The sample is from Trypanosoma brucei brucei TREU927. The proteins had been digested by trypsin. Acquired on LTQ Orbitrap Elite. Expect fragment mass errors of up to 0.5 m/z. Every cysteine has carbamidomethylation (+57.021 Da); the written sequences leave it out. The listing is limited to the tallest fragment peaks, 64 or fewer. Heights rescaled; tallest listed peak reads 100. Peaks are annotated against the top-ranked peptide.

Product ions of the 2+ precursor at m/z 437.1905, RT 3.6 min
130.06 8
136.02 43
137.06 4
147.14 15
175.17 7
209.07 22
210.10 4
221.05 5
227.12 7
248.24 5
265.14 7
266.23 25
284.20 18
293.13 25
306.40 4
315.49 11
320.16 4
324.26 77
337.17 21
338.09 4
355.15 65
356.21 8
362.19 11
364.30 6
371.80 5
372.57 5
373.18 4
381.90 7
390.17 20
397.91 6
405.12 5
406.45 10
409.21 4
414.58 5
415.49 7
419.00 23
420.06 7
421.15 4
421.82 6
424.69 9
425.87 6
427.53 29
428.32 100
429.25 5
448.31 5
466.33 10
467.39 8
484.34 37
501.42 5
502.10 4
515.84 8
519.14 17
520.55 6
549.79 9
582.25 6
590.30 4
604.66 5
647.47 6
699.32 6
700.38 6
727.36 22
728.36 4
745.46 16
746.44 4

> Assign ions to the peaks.
y(1) +K	147.14
y(2) +H	284.20
y(3) +A	355.15
y(4) +E	484.34
y(5) +Y	647.47
y(5)^2	324.26
b(2) +(pyro)-QD	227.12
b(3) +Y	390.17
b(4) +E	519.14
b(5) +A	590.30
b(6) +H	727.36
y(2)-H2O	266.23
y(3)-H2O	337.17
y(4)-H2O	466.33
b(2)-H2O	209.07
b(3)-NH3	373.18
b(4)-NH3	502.10
a(3)	362.19
prec-H2O^2	428.32
immonium Y	136.02
y(3) iso1	356.21
b(6) iso1	728.36

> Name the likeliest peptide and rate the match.
(pyro)-QDYEAHK
Certainty: high, 99%

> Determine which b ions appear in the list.
b2, b3, b4, b5 and b6.